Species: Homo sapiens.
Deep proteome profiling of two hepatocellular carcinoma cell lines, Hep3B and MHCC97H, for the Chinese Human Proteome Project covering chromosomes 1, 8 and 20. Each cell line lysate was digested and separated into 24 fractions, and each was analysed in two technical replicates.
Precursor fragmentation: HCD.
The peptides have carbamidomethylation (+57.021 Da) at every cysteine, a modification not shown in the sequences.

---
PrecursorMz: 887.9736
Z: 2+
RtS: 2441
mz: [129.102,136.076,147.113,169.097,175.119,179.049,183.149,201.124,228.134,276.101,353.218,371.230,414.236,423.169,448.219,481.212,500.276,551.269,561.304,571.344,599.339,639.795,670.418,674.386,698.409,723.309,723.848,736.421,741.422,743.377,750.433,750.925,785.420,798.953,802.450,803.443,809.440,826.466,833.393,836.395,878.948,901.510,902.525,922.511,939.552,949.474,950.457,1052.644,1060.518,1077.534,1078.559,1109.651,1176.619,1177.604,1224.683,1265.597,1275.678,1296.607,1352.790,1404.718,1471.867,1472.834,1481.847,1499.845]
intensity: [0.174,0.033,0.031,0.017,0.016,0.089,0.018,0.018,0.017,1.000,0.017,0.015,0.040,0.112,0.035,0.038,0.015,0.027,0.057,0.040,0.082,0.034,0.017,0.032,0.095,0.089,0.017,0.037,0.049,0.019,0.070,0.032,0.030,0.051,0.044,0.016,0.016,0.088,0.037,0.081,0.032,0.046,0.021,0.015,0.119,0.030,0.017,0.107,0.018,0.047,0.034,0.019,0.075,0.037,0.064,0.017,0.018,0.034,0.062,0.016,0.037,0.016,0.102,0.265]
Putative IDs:
- KLEEVVQILGDKFPC - 99%
Modified residues: only the fixed ones | Chemical formula: C80H131N19O24S | Monoisotopic mass: 1773.9335 Da | Intensity explained: 75% | Precursor neutral mass: 1773.933 Da
Assignments: y1 (179.049); y2 (276.101); y3 (423.169); y4 (551.269); y6 (723.309); y7 (836.395); y8 (949.474); y9 (1077.534); y10 (1176.619); y11 (1275.678); y12 (1404.718); b3 (371.230); b4 (500.276); b5 (599.339); b6 (698.409); b7 (826.466); b8 (939.552); b9 (1052.644); b10 (1109.651); b11 (1224.683); b12 (1352.790); b13 (1499.845); b13^2+ (750.433); b14^2+ (798.953); y9-NH3 (1060.518); b3-H2O (353.218); b7-NH3 (809.440); b13-H2O (1481.847); b13-H2O^2+ (741.422); a5 (571.344); a6 (670.418); int VQ (228.134); int LGDK (414.236); int GDKF (448.219)